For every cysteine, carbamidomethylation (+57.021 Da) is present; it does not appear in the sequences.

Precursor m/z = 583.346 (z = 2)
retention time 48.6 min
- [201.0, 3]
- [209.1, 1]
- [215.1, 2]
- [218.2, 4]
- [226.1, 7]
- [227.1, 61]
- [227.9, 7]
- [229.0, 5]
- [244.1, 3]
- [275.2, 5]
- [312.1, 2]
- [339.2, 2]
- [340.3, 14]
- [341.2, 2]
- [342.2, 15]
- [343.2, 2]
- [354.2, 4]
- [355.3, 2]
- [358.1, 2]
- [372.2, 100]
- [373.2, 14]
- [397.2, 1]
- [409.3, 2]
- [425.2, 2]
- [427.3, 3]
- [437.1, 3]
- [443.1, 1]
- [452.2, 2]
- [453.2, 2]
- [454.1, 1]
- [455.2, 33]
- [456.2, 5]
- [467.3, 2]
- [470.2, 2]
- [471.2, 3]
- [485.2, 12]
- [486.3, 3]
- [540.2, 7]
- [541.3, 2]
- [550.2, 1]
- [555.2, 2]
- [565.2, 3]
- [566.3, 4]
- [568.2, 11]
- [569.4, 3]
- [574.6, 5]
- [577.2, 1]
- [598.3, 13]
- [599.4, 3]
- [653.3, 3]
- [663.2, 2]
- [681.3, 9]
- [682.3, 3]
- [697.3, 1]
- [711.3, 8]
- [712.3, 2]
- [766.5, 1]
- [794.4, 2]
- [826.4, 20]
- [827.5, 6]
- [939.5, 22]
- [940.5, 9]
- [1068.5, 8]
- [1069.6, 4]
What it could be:
  PEIDILIPGAK (prob. 99%)
Monoisotopic mass: 1164.6754 Da; Intensity explained: 80%; Backbone bonds with an ion: 9 of 10; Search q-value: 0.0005; From protein: Aldo-keto reductase IolS (iolS, P46336); Position in protein: 271-281; Organism: Bacillus subtilis; Neutral mass: 1164.677 Da; Stretches of unproven order: A10-K11
Ion assignments:
201.0: y2-NH3+
218.2: y2+
227.1: b2+
275.2: y3+
340.3: b3+
354.2: y4-H2O+
372.2: y4+
373.2: y4+ iso1
427.3: a4+
437.1: b4-H2O+
455.2: b4+
456.2: b4+ iso1
470.2: y9++
485.2: y5+
486.3: y5+ iso1
568.2: b5+
569.4: b5+ iso1
598.3: y6+
599.4: y6+ iso1
681.3: b6+
682.3: b6+ iso1
711.3: y7+
712.3: y7+ iso1
794.4: b7+
826.4: y8+
827.5: y8+ iso1
939.5: y9+
940.5: y9+ iso1
1068.5: y10+
1069.6: y10+ iso1

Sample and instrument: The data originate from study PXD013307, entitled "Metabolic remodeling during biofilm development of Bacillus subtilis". Species sampled: Bacillus subtilis subsp. subtilis NCIB 3610 = ATCC 6051 = DSM 10. Sample details: strain: NCIB 3610; material: pellicle biofilm cells; time: 32 h. Protease for the digest: trypsin. Note that fragmentation was by HCD. Fragments were measured at unit resolution, so match them within 0.5 m/z.